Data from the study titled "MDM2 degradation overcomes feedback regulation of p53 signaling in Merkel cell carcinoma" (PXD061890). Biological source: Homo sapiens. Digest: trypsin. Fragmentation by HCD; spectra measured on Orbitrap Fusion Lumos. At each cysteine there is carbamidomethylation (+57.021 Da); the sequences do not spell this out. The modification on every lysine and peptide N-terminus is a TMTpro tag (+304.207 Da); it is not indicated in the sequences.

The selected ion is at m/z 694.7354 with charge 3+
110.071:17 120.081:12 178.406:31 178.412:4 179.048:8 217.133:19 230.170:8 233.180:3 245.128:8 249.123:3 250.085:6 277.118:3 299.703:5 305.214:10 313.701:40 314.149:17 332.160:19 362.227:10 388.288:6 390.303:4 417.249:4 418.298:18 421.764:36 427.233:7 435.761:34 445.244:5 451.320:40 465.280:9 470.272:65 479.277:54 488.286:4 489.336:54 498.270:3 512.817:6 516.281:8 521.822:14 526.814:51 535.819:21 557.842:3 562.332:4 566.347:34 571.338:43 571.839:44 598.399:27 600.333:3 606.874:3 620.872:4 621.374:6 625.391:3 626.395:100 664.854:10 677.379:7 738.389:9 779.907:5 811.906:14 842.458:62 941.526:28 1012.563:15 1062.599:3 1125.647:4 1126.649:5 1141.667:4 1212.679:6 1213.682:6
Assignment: LAHPFSLAVFEDK - 0.99
Calculated monoisotopic mass: 2081.1807 Da | Error: +1.8 ppm | Share of listed intensity explained: 82% | Backbone bonds with an ion: 11 of 12 | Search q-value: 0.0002 | Source protein: Low-density lipoprotein receptor (LDLR, P01130) | Protein positions: 605-617 | Species: Homo sapiens | Observed mass: 2081.184 Da | Residues whose order the peaks leave open: F10-E11
Ion assignments:
mz,ion
451.320,y1
566.347,y2
842.458,y4
941.526,y5
1012.563,y6
1125.647,y7
1212.679,y8
418.298,b1
489.336,b2
626.395,b3
313.701,b3++
362.227,b4++
435.761,b5++
479.277,b6++
535.819,b7++
1141.667,b8
571.338,b8++
620.872,b9++
677.379,y3-H2O
498.270,y6-NH3++
470.272,b6-H2O++
526.814,b7-H2O++
562.332,b8-H2O++
390.303,a1
598.399,a3
217.133,internal PF-CO
245.128,internal PF
249.123,internal FE-CO
277.118,internal FE
314.149,internal PFS-H2O
332.160,internal PFS
445.244,internal PFSL
516.281,internal PFSLA
110.071,imm. H
120.081,imm. F
305.214,whole tag
571.839,b8++ 13C
621.374,b9++ 13C
1126.649,y7 13C
1213.682,y8 13C